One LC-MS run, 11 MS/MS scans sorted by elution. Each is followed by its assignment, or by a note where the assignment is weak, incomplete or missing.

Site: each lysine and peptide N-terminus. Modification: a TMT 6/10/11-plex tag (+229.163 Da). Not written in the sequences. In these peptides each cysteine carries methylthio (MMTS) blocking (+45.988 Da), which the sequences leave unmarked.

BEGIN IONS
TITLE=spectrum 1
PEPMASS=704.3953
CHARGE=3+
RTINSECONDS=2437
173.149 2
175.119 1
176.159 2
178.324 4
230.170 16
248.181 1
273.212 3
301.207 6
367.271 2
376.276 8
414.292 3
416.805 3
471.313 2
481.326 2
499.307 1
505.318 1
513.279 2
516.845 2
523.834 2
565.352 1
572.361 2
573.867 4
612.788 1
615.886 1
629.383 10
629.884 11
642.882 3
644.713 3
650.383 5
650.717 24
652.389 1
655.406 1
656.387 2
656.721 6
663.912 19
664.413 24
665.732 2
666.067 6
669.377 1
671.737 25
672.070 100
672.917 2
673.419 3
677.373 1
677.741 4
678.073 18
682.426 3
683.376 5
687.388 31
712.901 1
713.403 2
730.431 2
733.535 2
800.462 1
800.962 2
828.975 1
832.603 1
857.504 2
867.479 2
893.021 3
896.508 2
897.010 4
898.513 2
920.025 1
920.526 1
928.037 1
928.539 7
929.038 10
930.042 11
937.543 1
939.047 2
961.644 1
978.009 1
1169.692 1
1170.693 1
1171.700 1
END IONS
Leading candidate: ALGTN[Deamidated]PT[Phospho]NAEVKK
Probability: 0.90
Bond coverage: 11 of 12; Source protein: Myosin light chain 1/3, skeletal muscle isoform (Myl1, P05977); Location: 75-87; Precursor neutral mass: 2110.164 Da
Fragment ions:
ion	m/z
y1	376.28
y2	733.54
y2²⁺	367.27
y3	832.60
y3²⁺	416.81
y4	961.64
y4²⁺	481.33
y5²⁺	516.85
y6²⁺	573.87
y8²⁺	712.90
b1	301.21
b2	414.29
b3	471.31
b4	572.36
b5	687.39
y6-NH3²⁺	565.35
y8-H3PO4²⁺	663.91
y11-H3PO4²⁺	800.46
b5-H2O	669.38
b7-H3PO4	867.48
a1	273.21
prec-H3PO4³⁺	671.74
intact tag	230.17
y8-H3PO4²⁺ iso1	664.41
y8²⁺ iso1	713.40
y11-H3PO4²⁺ iso1	800.96

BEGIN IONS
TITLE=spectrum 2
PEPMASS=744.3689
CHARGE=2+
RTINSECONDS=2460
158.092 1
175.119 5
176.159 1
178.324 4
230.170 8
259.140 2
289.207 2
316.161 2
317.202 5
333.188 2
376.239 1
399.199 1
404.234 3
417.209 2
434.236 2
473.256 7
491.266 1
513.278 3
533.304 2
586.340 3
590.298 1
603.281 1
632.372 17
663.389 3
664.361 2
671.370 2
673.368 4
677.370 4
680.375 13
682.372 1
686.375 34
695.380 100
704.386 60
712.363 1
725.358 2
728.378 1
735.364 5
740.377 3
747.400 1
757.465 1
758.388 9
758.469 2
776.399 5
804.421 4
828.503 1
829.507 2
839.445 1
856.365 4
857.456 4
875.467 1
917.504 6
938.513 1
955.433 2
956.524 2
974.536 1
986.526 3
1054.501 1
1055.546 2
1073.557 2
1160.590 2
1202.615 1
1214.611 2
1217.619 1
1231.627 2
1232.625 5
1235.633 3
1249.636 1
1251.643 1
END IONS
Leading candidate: SSS[Phospho]LGDVVTGTR
Probability: 0.98
Bond coverage: 10 of 11; Source protein: Voltage-dependent L-type calcium channel subunit beta-1 (Cacnb1, Q8R3Z5); Location: 191-202; Precursor neutral mass: 1486.723 Da
Fragment ions:
ion	m/z
y1	175.12
y3	333.19
y4	434.24
y5	533.30
y6	632.37
y7	747.40
y8	804.42
y9	917.50
b1	317.20
b2	404.23
b6	856.37
b7	955.43
b8	1054.50
y1-NH3	158.09
y2-NH3	259.14
y3-NH3	316.16
y4-NH3	417.21
y10-H3PO4	986.53
y11-H3PO4	1073.56
b3-H3PO4	473.26
b4-H3PO4	586.34
b6-H3PO4	758.39
b7-H3PO4	857.46
b8-H3PO4	956.52
a1	289.21
a2	376.24
prec-H3PO4²⁺	695.38
prec-H2O²⁺	735.36
intact tag	230.17

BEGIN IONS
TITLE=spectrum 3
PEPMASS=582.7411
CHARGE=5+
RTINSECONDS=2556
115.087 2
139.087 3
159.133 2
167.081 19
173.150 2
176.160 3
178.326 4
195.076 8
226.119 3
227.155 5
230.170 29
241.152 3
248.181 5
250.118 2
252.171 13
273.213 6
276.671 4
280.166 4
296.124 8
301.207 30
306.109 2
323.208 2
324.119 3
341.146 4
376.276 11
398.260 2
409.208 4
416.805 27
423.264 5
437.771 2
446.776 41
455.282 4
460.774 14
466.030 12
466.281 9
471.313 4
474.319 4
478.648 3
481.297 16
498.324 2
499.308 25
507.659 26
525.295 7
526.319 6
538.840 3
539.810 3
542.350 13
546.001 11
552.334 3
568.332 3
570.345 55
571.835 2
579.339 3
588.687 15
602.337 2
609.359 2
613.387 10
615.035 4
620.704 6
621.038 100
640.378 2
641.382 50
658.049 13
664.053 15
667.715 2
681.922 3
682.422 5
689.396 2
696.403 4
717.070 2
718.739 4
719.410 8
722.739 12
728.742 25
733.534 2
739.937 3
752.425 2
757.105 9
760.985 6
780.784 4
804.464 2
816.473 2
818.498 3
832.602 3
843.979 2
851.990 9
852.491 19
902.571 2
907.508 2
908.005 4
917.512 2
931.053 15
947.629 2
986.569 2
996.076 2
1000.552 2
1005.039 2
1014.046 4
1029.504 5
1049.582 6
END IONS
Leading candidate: APTAALS[Dehydrated]PEPQDSKEDVKK
Probability: 0.70
Could also be: APTAALSPE[Dehydrated]PQDSKEDVKK, probability 0.15; other, probability 0.15
Precursor neutral mass: 2908.669 Da
Fragment ions (top candidate):
ion	m/z
y1	376.28
y2	733.53
y3	832.60
y3²⁺	416.81
y4	947.63
y4²⁺	474.32
y5²⁺	538.84
y6³⁺	478.65
y7²⁺	760.99
y7³⁺	507.66
y8²⁺	818.50
y8³⁺	546.00
y9³⁺	588.69
y10²⁺	931.05
y10³⁺	621.04
y11³⁺	664.05
y12³⁺	696.40
y13³⁺	719.41
y14³⁺	757.11
y15³⁺	780.78
y16³⁺	804.46
b1	301.21
b2	398.26
b3	499.31
b4	570.35
b5	641.38
b9	1049.58
b14²⁺	917.51
y11-H2O²⁺	986.57
b3-H2O	481.30
b4-H2O	552.33
a1	273.21
a3	471.31
a4	542.35
a5	613.39
prec-NH3⁵⁺	579.34
internal S[Dehydrated]P-CO	139.09
internal S[Dehydrated]P	167.08
internal PQ	226.12
internal LS[Dehydrated]P	280.17
internal S[Dehydrated]PE	296.12
internal PQD	341.15
internal LS[Dehydrated]PE	409.21
internal KED	602.34
intact tag	230.17

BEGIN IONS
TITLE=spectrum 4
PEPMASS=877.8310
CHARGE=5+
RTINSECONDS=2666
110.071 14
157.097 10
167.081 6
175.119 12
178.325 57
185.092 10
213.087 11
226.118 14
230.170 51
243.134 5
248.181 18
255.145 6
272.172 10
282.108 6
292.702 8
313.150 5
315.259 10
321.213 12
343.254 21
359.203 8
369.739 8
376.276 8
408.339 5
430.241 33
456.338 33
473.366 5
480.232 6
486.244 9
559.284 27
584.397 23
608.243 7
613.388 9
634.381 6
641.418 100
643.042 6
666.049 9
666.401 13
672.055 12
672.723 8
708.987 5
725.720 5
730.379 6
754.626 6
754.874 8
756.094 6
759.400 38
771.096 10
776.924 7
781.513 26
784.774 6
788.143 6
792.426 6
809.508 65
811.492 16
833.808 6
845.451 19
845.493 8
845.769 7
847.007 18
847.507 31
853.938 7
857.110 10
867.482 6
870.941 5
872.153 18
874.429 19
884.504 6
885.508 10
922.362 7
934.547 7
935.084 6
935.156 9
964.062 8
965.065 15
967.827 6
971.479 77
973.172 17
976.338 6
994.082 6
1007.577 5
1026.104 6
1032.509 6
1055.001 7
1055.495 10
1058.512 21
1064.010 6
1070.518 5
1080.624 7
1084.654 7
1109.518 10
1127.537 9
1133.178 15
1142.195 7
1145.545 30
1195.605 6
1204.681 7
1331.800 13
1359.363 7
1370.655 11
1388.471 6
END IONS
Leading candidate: LLQGPAPSSPSKAPHSPES[Phospho]PGHSDNPQSSPDSLEASPR as its M+1 isotope
Probability: 0.55
Could also be: LLQGPAPSSPSKAPHSPESPGHS[Phospho]DNPQSSPDSLEASPR as its M+1 isotope, probability 0.25; LLQGPAPSSPSKAPHS[Phospho]PESPGHSDNPQSSPDSLEASPR as its M+1 isotope, probability 0.10; LLQGPAPSSPSKAPHSPES[Phospho]PGHSDN[Deamidated]PQSSPDSLEASPR, probability 0.10
Source protein: PGC-1 and ERR-induced regulator in muscle protein 1 (Perm1, Q149B8); Location: 141-178; Precursor neutral mass: 4384.119 Da (M+1 peak)
Fragment ions (top candidate):
ion	m/z
y1	175.12
y2	272.17
y3	359.20
y4	430.24
y5	559.28
y7	759.40
y8	874.43
y9	971.48
y9²⁺	486.24
y10	1058.51
y11	1145.55
y13	1370.66
b1	343.25
b2	456.34
b3	584.40
b4	641.42
b6	809.51
b9	1080.62
b12²⁺	811.49
b13²⁺	847.01
b15²⁺	964.06
b15³⁺	643.04
b16²⁺	1007.58
b16³⁺	672.06
y2-NH3	255.15
y11-H2O	1127.54
b19-NH3²⁺	1195.61
a1	315.26
a6	781.51
internal PS-CO	157.10
internal PS-H2O	167.08
internal PS	185.09
internal PD	213.09
internal PQ	226.12
internal LE	243.13
internal PQS	313.15
internal PGHSDN	608.24
internal PSKA	613.39
imm. H	110.07
intact tag	230.17
b13²⁺ iso1	847.51

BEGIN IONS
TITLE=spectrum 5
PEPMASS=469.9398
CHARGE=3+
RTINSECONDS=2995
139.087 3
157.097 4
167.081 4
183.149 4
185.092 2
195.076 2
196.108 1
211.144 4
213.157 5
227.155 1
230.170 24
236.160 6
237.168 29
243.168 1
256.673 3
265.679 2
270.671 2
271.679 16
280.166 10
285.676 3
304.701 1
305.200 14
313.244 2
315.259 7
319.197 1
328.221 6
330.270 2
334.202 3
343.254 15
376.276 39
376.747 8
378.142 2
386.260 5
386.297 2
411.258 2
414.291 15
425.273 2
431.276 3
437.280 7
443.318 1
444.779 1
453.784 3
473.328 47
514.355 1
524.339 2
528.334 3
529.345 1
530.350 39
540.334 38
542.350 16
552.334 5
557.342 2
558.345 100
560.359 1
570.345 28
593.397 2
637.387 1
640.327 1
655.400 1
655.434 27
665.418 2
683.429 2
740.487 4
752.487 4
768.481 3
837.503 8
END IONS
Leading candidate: LAGSPLS[Phospho]PK
Probability: 0.99
Bond coverage: 7 of 8; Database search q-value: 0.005; Source protein: Nascent polypeptide-associated complex subunit alpha, muscle-specific form (Naca, P70670); Location: 1171-1179; Precursor neutral mass: 1406.798 Da
Fragment ions:
ion	m/z
y1	376.28
y2	473.33
y2²⁺	237.17
y3	640.33
b1	343.25
b2	414.29
b4	558.35
b5	655.40
b6	768.48
y3-H3PO4	542.35
y3-H3PO4²⁺	271.68
y4-H3PO4	655.43
y4-H3PO4²⁺	328.22
y5-H3PO4	752.49
y5-H3PO4²⁺	376.75
b4-H2O	540.33
b5-H2O	637.39
b7-H3PO4	837.50
a1	315.26
a2	386.30
a3	443.32
a4	530.35
a6	740.49
prec-H3PO4³⁺	437.28
internal SP-CO	157.10
internal SP-H2O	167.08
internal PL-CO	183.15
internal SP	185.09
internal PL	211.14
internal PLS[Phospho]	378.14
intact tag	230.17

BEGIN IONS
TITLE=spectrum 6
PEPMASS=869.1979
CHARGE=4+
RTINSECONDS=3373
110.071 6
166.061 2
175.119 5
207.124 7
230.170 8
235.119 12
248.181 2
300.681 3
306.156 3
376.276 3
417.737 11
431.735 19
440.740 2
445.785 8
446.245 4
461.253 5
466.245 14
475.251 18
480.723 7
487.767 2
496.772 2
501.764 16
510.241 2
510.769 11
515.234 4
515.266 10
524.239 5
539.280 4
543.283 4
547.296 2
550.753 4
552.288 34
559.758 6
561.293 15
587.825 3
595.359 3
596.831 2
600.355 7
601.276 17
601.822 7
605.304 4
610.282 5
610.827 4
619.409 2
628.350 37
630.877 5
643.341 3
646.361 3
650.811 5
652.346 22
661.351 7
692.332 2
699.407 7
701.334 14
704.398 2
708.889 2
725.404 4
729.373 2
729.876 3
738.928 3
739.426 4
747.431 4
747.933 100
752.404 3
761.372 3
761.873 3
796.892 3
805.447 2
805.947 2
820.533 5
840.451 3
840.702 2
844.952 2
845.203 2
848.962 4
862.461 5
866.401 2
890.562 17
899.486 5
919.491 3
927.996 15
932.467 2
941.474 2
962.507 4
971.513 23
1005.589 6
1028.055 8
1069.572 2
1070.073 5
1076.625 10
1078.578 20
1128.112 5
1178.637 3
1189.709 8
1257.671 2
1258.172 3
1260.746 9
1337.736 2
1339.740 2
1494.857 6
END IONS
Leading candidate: SQ[Deamidated]S[Phospho]LPHSATVTLSGTSDPHALADSALSKR
Probability: 0.90
Bond coverage: 21 of 28; Source protein: TBC1 domain family member 22A (Tbc1d22a, Q8R5A6); Location: 164-192; Precursor neutral mass: 3472.762 Da
Fragment ions:
ion	m/z
y1	175.12
y3	619.41
y6	890.56
y6²⁺	445.79
y7	1005.59
y8	1076.63
y9	1189.71
y9²⁺	595.36
y10	1260.75
y10²⁺	630.88
y11²⁺	699.41
y12	1494.86
y12²⁺	747.93
y13²⁺	805.45
y14²⁺	848.96
y15²⁺	899.49
y16²⁺	928.00
y17²⁺	971.51
y18²⁺	1028.06
y19²⁺	1078.58
y20²⁺	1128.11
y20³⁺	752.40
y21²⁺	1178.64
y23²⁺	1257.67
b2	446.25
b6²⁺	480.72
b7²⁺	524.24
b8²⁺	559.76
b9²⁺	610.28
y12-H2O²⁺	738.93
y12-NH3²⁺	739.43
y16-NH3²⁺	919.49
y17-H2O²⁺	962.51
y19-H2O²⁺	1069.57
y19-NH3²⁺	1070.07
b3-H3PO4	515.27
b4-H3PO4	628.35
b5-H3PO4	725.40
b6-H3PO4	862.46
b6-H3PO4²⁺	431.74
b7-H3PO4²⁺	475.25
b7-H2O²⁺	515.23
b8-H3PO4²⁺	510.77
b8-H2O²⁺	550.75
b9-H3PO4²⁺	561.29
b9-H2O²⁺	601.28
b10-H3PO4²⁺	610.83
b10-H2O²⁺	650.81
b11-H3PO4²⁺	661.35
b11-H2O²⁺	701.33
b15-H3PO4²⁺	840.45
b17-H3PO4²⁺	941.47
internal PH-CO	207.12
internal PH	235.12
internal PHA	306.16
internal PHALAD	605.30
imm. H	110.07
intact tag	230.17
y13²⁺ iso1	805.95
y23²⁺ iso1	1258.17

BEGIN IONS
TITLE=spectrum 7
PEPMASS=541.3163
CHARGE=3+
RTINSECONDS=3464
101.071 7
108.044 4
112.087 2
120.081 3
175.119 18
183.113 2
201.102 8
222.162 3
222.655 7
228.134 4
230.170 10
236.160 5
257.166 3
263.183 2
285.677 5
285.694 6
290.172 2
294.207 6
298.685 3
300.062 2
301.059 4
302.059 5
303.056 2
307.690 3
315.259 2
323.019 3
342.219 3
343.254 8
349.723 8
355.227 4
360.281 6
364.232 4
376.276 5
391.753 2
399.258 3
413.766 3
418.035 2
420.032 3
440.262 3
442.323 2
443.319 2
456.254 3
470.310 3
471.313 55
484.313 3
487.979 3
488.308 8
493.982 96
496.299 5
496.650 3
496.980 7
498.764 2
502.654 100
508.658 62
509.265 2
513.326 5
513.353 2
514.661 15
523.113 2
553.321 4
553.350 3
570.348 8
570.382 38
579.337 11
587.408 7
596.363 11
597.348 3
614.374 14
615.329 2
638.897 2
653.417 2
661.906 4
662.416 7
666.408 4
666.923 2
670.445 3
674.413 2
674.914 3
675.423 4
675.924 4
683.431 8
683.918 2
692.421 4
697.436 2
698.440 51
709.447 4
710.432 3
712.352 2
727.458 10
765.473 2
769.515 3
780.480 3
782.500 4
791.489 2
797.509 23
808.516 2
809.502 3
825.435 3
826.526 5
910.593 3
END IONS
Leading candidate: LQVQVLTS[Phospho]LRR
Probability: 0.98
Bond coverage: 8 of 10; Precursor neutral mass: 1620.927 Da
Fragment ions:
ion	m/z
y1	175.12
y3²⁺	222.66
y5	712.35
y6	825.44
b1	343.25
b2	471.31
b3	570.38
b4	698.44
b5	797.51
b6	910.59
y4-H3PO4	513.33
y4-H3PO4²⁺	257.17
y5-H3PO4	614.37
y5-H3PO4²⁺	307.69
y6-H3PO4	727.46
y6-H3PO4²⁺	364.23
y7-H3PO4	826.53
y7-H3PO4²⁺	413.77
b3-NH3	553.35
b5-NH3	780.48
b10-H3PO4²⁺	675.42
a1	315.26
a2	443.32
a4	670.45
a5	769.52
prec-H3PO4³⁺	508.66
imm. Q	101.07
imm. R-NH3	112.09
intact tag	230.17
b10-H3PO4²⁺ iso1	675.92

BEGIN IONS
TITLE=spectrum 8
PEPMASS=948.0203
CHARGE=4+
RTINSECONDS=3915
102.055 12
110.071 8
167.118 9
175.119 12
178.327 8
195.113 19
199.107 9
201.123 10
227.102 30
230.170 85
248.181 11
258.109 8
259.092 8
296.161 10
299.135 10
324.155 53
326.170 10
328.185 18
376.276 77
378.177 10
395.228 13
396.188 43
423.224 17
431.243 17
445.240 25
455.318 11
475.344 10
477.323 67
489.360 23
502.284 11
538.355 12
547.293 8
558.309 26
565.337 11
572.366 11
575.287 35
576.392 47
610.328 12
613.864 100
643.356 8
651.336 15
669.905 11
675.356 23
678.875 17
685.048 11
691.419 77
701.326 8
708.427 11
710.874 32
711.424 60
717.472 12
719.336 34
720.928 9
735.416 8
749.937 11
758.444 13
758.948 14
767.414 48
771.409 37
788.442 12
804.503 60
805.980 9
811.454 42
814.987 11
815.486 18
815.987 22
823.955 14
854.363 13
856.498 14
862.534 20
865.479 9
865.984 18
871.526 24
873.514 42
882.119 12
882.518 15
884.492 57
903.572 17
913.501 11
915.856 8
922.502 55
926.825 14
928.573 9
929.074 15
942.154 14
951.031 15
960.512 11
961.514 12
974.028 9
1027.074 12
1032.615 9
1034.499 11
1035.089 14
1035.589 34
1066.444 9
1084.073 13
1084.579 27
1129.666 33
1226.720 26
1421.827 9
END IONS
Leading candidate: SEEPVIPKT[Phospho]PLNPPEPPSNPPEVLDVTK as its M+1 isotope
Probability: 0.98
Bond coverage: 16 of 27; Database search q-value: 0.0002; Source protein: Titin (Ttn, A2ASS6); Location: 32105-32132; Precursor neutral mass: 3788.052 Da (M+1 peak)
Fragment ions:
ion	m/z
y1	376.28
y2	477.32
y3	576.39
y4	691.42
y5	804.50
y6	903.57
y7	1032.62
y8	1129.67
y8²⁺	565.34
y9	1226.72
y9²⁺	613.86
y13²⁺	811.45
b3	575.29
b5	771.41
b6	884.49
b8²⁺	669.91
b11²⁺	865.48
b12²⁺	922.50
b15²⁺	1084.07
b9-H3PO4²⁺	711.42
b12-H3PO4²⁺	873.51
b12-H2O²⁺	913.50
b15-H3PO4²⁺	1035.09
a3	547.29
a6	856.50
internal PP-CO	167.12
internal PP	195.11
internal EP-CO	199.11
internal VT	201.12
internal EP	227.10
internal EE	259.09
internal PSN	299.14
internal PPE	324.16
internal EPV	326.17
internal VLD	328.19
internal PPSN	396.19
internal PPEV	423.22
internal PK	455.32
internal PPEVLD	651.34
internal PKT[Phospho]PLN	960.51
imm. E	102.06
intact tag	230.17
b11²⁺ iso1	865.98
internal PKT[Phospho]PLN iso1	961.51
b15-H3PO4²⁺ iso1	1035.59
b15²⁺ iso1	1084.58

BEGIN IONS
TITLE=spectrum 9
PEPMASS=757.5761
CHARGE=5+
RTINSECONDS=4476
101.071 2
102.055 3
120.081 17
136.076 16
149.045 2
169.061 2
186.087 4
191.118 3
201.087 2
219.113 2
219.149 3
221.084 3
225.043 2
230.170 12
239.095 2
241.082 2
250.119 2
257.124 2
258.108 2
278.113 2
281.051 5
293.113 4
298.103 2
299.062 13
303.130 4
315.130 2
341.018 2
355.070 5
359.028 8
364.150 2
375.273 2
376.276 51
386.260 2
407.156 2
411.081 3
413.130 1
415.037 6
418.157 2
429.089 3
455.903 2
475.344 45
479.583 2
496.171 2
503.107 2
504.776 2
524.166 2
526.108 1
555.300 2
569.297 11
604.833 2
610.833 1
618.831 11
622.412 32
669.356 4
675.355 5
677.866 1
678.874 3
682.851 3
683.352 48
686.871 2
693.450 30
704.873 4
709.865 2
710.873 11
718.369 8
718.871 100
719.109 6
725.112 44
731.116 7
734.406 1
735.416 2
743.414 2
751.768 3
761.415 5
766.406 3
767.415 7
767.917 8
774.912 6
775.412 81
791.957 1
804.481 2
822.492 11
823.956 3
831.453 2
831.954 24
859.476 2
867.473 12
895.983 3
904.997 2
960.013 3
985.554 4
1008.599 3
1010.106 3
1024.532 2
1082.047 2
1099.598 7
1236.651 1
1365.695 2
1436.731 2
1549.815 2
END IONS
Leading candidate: LTEDEVEKLM[Oxidation]AGQEDSN[Deamidated]GCINYEAFVK as its M+1 isotope
Probability: 0.65
Could also be: LTEDEVEKLM[Oxidation]AGQEDSNGCINYEAFVK as its M+2 isotope, probability 0.25
Source protein: Myosin light chain 3 (Myl3, P09542); Location: 173-199; Precursor neutral mass: 3782.844 Da (M+1 peak)
Fragment ions (top candidate):
ion	m/z
y1	376.28
y2	475.34
y3	622.41
y4	693.45
y5	822.49
y6	985.55
y7	1099.60
b10²⁺	831.95
b11²⁺	867.47
b12²⁺	895.98
b13²⁺	960.01
b14²⁺	1024.53
b15²⁺	1082.05
y5-H2O	804.48
internal AGQ	257.12
internal GQE	315.13
internal YEA	364.15
internal NYE	407.16
imm. Q	101.07
imm. E	102.06
imm. F	120.08
imm. Y	136.08
intact tag	230.17

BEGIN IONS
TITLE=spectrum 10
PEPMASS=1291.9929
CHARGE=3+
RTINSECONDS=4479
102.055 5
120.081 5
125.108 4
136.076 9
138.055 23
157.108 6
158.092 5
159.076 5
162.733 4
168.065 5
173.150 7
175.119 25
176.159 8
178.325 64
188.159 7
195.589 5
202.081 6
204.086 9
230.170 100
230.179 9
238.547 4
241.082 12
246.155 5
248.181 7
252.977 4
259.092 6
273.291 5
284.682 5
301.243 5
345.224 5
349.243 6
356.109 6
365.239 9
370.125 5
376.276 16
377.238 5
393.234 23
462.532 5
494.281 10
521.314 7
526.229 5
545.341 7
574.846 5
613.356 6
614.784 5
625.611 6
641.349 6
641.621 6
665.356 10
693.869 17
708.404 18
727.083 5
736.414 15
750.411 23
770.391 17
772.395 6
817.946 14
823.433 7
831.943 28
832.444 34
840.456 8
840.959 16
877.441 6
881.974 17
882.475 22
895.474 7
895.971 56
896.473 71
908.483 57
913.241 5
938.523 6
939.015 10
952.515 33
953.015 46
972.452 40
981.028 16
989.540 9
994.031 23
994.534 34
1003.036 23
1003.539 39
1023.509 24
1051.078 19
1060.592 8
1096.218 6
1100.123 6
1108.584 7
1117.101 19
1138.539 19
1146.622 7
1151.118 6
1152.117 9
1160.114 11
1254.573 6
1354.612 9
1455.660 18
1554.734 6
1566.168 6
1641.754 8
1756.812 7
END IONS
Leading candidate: YTFESDKGLYQLTINSVTTDDDAEYTVVAR as its M+1 isotope
Probability: 0.85
Could also be: YTFESDKGLYQLTIN[Deamidated]SVTTDDDAEYTVVAR, probability 0.15
Bond coverage: 24 of 29; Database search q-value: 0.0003; Source protein: Titin (Ttn, A2ASS6); Location: 33527-33556; Precursor neutral mass: 3872.957 Da (M+1 peak)
Fragment ions (top candidate):
ion	m/z
y1	175.12
y2	246.16
y3	345.22
y5	545.34
y6	708.40
y8	908.48
y9	1023.51
y10	1138.54
y12	1354.61
y13	1455.66
y14	1554.73
y15	1641.75
b1	393.23
b2	494.28
b3	641.35
b4	770.39
b6	972.45
b7²⁺	665.36
b8²⁺	693.87
b9²⁺	750.41
b10²⁺	831.94
b11²⁺	895.97
b12²⁺	952.52
b13²⁺	1003.04
b16²⁺	1160.11
y1-H2O	157.11
y1-NH3	158.09
b10-NH3²⁺	823.43
b13-H2O²⁺	994.03
b16-H2O²⁺	1151.12
a1	365.24
a3	613.36
internal NS	202.08
imm. E	102.06
imm. F	120.08
imm. Y	136.08
intact tag	230.17
b10²⁺ iso1	832.44
b11²⁺ iso1	896.47
b12²⁺ iso1	953.02
b13-H2O²⁺ iso1	994.53
b13²⁺ iso1	1003.54

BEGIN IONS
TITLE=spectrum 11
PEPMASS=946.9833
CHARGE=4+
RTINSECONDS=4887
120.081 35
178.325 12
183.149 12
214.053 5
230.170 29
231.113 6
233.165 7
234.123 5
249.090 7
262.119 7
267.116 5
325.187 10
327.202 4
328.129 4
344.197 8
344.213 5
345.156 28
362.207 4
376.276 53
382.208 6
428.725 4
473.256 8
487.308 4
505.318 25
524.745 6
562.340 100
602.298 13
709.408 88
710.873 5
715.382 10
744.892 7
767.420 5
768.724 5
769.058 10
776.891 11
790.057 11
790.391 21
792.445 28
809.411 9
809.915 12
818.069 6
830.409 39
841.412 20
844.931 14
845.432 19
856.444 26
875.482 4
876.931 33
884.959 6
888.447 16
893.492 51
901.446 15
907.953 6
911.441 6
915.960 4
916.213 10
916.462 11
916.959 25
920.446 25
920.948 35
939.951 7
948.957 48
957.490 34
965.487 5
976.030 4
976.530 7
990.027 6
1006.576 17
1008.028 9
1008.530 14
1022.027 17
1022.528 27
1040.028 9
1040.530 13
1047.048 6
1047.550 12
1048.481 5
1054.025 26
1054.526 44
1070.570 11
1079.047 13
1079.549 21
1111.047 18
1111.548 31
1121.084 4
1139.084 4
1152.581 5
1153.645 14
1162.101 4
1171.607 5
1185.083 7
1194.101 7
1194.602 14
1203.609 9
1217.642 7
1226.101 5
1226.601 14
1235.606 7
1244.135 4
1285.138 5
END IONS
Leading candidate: NEELDAM[Dioxidation]MKEASGPINFTVFLTM[Oxidation]FGEK
Probability: 0.50
Could also be: NEELDAMM[Dioxidation]KEASGPINFTVFLTM[Oxidation]FGEK, probability 0.40
Precursor neutral mass: 3783.904 Da
Fragment ions (top candidate):
ion	m/z
y1	376.28
y2	505.32
y3	562.34
y4	709.41
y5	856.44
y5²⁺	428.73
y6	957.49
y7	1070.57
y8	1217.64
b1	344.21
b2	473.26
b3	602.30
b4	715.38
b5	830.41
b6	901.45
b9²⁺	776.89
b10²⁺	841.41
b11²⁺	876.93
b12²⁺	920.45
b13²⁺	948.96
b15²⁺	1054.03
b16²⁺	1111.05
y2-H2O	487.31
y5-CH4SO	792.45
y6-CH4SO	893.49
y7-CH4SO	1006.58
y8-CH4SO	1153.65
y16-H2O²⁺	1008.03
y16-NH3²⁺	1008.53
b12-H2O²⁺	911.44
b13-H2O²⁺	939.95
b18-H2O²⁺	1226.10
b18-NH3²⁺	1226.60
internal NF-CO	234.12
internal TM[Oxidation]	249.09
internal NF	262.12
internal PIN	325.19
internal FLT-H2O	344.20
internal FLT	362.21
internal GPIN	382.21
imm. F	120.08
intact tag	230.17
b12²⁺ iso1	920.95
b15²⁺ iso1	1054.53
b16²⁺ iso1	1111.55

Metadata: Sample source (organism): Mus musculus. Tissue proteins extracted, trypsin digested, TMT 10-plex labeled and pooled; acetyl-lysine immunoaffinity enrichment, then TiO2 phosphopeptide enrichment of flow-through; 2D nanoLC-MS/MS on Dionex UltiMate 3000 with Orbitrap Fusion Lumos, MS2 quantification. Recorded for this sample: strain: C57BL/6J; material: quadriceps muscle; extract: TiO2 phosphopeptide enrichment (acetyl-lysine flow-through); sex: male; mixed groups: young, aged, aged + Corylin, pooled reference. The protease here was trypsin. Data were collected on Orbitrap Fusion Lumos.